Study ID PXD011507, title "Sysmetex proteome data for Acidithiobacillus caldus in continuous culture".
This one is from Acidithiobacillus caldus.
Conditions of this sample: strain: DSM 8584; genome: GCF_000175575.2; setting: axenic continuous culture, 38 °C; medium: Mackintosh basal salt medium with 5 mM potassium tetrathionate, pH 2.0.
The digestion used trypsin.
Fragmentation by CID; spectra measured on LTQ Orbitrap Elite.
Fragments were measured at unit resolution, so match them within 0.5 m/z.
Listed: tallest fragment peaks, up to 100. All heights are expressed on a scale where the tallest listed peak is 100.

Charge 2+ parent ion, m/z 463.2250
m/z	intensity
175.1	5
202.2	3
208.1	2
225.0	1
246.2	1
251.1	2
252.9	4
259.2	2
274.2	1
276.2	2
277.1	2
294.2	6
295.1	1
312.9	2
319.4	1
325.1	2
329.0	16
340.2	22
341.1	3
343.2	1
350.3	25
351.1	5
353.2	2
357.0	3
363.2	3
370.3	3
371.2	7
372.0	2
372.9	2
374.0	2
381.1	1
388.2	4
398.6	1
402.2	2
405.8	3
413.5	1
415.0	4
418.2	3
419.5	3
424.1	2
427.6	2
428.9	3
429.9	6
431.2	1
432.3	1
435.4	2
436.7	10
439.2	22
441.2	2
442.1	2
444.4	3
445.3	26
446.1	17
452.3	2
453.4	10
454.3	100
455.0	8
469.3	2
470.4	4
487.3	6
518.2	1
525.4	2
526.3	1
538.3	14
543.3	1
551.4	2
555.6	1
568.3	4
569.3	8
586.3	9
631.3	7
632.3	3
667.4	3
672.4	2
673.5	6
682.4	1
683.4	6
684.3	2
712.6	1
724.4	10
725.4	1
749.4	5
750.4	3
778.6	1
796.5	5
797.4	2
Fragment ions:
340.2	y3
439.2	y4
538.3	y5
667.4	y6
724.4	y7
202.2	b2
388.2	b4
487.3	b5
586.3	b6
683.4	b7
370.3	b4-H2O
371.2	b4-NH3
568.3	b6-H2O
569.3	b6-NH3
454.3	precursor-H2O++
372.0	b4-NH3 isotope
684.3	b7 isotope
725.4	y7 isotope
Candidate: SNGEVVPSH [99%]
Modified residues: none | Explained intensity: 47% | Bonds covered: 6 of 8 | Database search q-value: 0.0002 | Source protein: Large ribosomal subunit protein uL24 (rplX, A0A1E7YQM7)